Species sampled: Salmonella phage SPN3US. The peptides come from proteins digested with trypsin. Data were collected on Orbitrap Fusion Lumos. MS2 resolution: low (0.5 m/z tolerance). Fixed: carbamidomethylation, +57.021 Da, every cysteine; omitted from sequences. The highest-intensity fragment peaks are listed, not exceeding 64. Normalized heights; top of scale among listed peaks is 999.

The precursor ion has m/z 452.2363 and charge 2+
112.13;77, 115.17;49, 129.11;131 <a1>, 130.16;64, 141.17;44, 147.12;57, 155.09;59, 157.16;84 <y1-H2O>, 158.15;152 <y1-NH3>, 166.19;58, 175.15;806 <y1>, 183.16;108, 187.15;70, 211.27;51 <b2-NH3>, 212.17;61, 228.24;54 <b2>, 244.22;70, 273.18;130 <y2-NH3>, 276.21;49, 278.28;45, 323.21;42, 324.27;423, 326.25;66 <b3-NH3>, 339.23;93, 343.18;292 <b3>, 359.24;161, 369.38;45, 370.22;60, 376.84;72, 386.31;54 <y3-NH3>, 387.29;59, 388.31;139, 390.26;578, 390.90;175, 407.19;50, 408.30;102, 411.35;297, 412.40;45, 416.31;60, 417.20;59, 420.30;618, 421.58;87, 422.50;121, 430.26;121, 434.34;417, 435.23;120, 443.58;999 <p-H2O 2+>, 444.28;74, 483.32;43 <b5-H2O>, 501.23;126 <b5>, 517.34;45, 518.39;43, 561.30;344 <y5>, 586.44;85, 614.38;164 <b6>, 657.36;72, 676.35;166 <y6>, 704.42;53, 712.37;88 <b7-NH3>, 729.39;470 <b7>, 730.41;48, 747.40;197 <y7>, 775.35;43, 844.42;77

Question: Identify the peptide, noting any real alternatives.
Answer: RADGTLDR (99%)

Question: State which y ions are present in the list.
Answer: y1, y5, y6 and y7.